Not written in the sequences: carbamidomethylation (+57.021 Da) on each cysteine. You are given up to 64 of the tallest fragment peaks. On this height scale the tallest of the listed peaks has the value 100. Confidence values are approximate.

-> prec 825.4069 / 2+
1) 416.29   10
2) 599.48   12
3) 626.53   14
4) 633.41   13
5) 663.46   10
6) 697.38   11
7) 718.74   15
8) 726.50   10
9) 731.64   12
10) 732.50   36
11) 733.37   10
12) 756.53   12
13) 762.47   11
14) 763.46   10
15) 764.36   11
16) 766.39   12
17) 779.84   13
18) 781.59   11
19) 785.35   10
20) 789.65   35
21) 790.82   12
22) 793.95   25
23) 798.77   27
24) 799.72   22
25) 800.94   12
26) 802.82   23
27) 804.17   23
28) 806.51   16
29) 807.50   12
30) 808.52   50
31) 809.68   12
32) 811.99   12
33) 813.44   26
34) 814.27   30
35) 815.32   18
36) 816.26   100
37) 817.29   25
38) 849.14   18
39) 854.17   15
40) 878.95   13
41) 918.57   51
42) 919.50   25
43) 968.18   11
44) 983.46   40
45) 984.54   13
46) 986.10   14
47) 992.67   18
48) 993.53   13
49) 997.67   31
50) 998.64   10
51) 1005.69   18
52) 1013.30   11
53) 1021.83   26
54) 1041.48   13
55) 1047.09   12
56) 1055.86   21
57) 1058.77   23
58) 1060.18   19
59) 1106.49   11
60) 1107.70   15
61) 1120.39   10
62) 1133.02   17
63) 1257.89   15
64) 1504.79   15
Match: no reliable match
Observed mass: 1648.799 Da

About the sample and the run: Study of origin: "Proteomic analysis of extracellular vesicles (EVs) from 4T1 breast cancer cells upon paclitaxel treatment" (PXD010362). Species: Mus musculus. The sample: strain: 4T1; material: extracellular vesicles; treatment: paclitaxel; time: 72 h; medium: EV-depleted medium with 5% FBS. The measurements were made on LTQ Orbitrap Elite. Fragment masses are of low resolution, good to about 0.5 m/z.